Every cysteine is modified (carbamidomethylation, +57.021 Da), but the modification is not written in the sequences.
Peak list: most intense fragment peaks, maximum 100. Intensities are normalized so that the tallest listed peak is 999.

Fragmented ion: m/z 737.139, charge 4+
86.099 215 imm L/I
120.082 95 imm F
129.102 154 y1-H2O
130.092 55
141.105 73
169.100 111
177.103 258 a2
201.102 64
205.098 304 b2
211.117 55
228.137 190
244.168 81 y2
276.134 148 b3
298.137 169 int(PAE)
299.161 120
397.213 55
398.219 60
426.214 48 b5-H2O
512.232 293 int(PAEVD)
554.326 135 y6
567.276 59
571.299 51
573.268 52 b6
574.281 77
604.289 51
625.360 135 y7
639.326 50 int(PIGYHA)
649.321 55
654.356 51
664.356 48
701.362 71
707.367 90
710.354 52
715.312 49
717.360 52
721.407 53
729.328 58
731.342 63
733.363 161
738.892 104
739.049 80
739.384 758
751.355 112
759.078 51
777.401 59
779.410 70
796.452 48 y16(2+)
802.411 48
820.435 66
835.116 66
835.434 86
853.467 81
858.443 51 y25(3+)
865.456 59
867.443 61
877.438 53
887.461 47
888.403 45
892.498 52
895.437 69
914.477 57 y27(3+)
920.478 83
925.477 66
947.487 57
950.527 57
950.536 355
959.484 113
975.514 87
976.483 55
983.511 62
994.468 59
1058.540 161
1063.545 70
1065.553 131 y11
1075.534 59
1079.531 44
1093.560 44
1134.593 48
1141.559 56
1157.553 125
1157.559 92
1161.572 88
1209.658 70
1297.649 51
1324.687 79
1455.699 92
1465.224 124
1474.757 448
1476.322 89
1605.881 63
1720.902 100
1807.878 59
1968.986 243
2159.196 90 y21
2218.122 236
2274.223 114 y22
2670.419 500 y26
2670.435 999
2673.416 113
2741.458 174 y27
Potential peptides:
* GFAPAEVDPIGYHAITKLEPVDAPAAAPK (90%)
Modified residues: none
Calculated monoisotopic mass: 2944.5335 Da
Matched intensity: 28%
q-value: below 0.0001
Protein: 1-deoxy-D-xylulose-5-phosphate synthase (dxs, A0A162AVG3)
Species: Pseudomonas fluorescens
Measured neutral mass: 2944.527 Da
Stretches of unproven order: G1-F2, A5-E6, P9-H13, A14-L18, E19-D22, P24-A27, P28-K29

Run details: The sample comes from Pseudomonas fluorescens. Experimental condition: material: cells; medium: BHI broth; time: 24 h growth; extract: whole-cell lysate, tryptic digest. Peptides were produced with trypsin as the protease. Spectra from TripleTOF 6600.